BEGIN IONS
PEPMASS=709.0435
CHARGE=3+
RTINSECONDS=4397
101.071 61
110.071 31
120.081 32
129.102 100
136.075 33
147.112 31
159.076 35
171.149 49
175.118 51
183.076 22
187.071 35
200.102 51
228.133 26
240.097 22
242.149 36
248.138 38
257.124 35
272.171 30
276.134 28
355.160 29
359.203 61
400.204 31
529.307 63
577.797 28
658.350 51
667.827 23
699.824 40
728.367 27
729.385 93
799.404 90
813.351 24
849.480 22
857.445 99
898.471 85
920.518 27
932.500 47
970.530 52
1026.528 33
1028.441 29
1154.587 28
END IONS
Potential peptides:
1. DVTRGQAAVQQLQAEGLSPR selected as M+1: 0.90
Modifications: none; Formula: C88H150N30O31; Theoretical neutral mass: 2123.1083 Da; Share of listed intensity explained: 64%; Bond coverage: 12 of 19; Neutral mass: 2124.109 Da (M+1 peak); Residues whose order the peaks leave open: D1-A7, G16-L17
Fragment ions:
175.118	y1
272.171	y2
359.203	y3
529.307	y5
658.350	y6
729.385	y7
857.445	y8
970.530	y9
728.367	b7
799.404	b8
400.204	b8(2+)
898.471	b9
1026.528	b10
1154.587	b11
577.797	b11(2+)
228.133	y4-NH3(2+)
159.076	internal EG-CO
187.071	internal EG
200.102	internal QA
242.149	internal QL
257.124	internal QQ
101.071	imm. Q

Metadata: The sample was sourced from Homo sapiens. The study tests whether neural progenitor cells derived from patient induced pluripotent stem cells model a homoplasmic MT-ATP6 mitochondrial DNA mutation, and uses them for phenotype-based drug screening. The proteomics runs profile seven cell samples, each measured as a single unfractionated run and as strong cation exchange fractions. Conditions of this sample: method: strong cation exchange fractionation; extract: strong cation exchange peptide fraction; fraction: SCX fraction X. Proteolysis was carried out with trypsin. Method used for fragmentation: HCD.